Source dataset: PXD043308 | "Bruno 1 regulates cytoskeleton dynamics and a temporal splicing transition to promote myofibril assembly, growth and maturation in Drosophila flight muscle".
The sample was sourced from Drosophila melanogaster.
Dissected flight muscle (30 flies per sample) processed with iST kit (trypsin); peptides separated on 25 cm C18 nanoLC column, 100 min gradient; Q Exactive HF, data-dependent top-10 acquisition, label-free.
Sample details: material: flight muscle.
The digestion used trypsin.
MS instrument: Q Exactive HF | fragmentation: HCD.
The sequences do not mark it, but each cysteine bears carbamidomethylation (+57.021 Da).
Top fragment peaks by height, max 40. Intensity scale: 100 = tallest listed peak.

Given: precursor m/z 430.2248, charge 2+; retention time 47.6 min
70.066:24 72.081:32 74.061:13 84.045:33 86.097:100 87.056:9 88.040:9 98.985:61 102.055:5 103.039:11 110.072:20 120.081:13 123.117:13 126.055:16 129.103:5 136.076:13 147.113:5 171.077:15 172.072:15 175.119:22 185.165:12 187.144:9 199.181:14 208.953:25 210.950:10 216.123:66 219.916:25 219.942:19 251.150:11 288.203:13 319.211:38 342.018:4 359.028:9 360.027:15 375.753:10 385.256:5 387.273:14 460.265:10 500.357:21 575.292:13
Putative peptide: NGIDWVR (strong)
PTMs: none
Monoisotopic mass: 858.4348 Da
Precursor error: +0.3 ppm
Matched intensity: 27%
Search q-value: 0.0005
Protein match: GDP-fucose protein O-fucosyltransferase 1 (O-fut1, Q9V6X7)
Protein positions: 246-252
Organism: Drosophila melanogaster
Residues whose order the peaks leave open: N1-G2, W5-V6
Assignments:
- imm. V, 72.08
- imm. L/I, 86.10
- a(1), 87.06
- imm. D, 88.04
- b(2), 172.07
- y(1), 175.12
- y(3), 460.27
- y(4), 575.29